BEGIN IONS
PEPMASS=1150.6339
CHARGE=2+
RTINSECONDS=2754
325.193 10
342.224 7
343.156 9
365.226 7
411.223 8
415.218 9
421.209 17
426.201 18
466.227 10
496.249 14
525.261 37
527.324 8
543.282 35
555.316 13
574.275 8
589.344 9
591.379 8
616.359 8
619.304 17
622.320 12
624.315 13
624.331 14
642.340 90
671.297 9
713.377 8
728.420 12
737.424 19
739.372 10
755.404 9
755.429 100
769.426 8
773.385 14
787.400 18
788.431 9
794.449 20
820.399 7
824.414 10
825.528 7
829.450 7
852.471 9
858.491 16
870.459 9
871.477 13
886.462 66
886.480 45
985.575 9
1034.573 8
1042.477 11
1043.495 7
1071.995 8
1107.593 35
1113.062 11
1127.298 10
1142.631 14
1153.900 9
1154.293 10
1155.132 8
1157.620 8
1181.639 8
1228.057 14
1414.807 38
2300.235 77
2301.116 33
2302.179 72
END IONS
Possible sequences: {"SLVDQVIMPPIGLLTGGLDFSK": "good"}
Mods: none
Molecular formula: C105H174N24O31S
Precursor error: +1.5 ppm
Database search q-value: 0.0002
Organism: Caulobacter vibrioides
Observed mass: 2299.253 Da
Residues whose order the peaks leave open: S1-D4, P9-I11, G12-L14, T15-L18, D19-K22
Fragment annotation:
- 415.218: b4
- 496.249: y4
- 525.261: b5-18
- 543.282: b5
- 624.331: b6-18
- 642.340: b6
- 737.424: b7-18
- 755.429: b7
- 824.414: y8
- 886.462: b8
- 1107.593: y11
- 1414.807: y14

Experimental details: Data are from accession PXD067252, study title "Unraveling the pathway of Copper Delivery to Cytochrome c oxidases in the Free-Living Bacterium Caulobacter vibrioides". Origin (species): Caulobacter vibrioides NA1000. Recorded for this sample: strain: NA1000; material: whole cells. Protein cleavage by trypsin. Data acquired on timsTOF Pro.